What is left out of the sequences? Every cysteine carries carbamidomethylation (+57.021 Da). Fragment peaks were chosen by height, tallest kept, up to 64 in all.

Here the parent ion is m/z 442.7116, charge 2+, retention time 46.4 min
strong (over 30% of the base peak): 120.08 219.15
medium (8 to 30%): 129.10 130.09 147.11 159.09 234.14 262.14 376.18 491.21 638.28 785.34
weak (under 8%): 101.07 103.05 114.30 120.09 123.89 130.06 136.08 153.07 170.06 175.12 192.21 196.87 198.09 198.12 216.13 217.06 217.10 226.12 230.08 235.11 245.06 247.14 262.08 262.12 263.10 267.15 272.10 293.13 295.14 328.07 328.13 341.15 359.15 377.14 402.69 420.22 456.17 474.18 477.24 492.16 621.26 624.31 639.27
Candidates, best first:
* VFFDNDK (confident, 99%)
Modified residues: none; Elemental formula: C41H57N9O13; Monoisotopic mass: 883.4076 Da; Mass error: +1.2 ppm; Share of listed intensity explained: 73%; Order taken from the database: none
Annotation: 120.08 Imm-F; 129.10 y1-H2O+; 130.09 y1-NH3+; 147.11 y1+; 219.15 a2+; 230.08 int. DN; 235.11 int. FD-CO; 247.14 b2+; 262.14 y2+; 263.10 int. FD; 267.15 int. FF-CO; 295.14 int. FF; 359.15 y3-NH3+; 376.18 y3+; 377.14 int. FDN; 474.18 y4-NH3+; 491.21 y4+; 621.26 y5-NH3+; 638.28 y5+; 785.34 y6+

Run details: Proteins were subjected to digestion with trypsin. Instrument and fragmentation method: Q Exactive, HCD.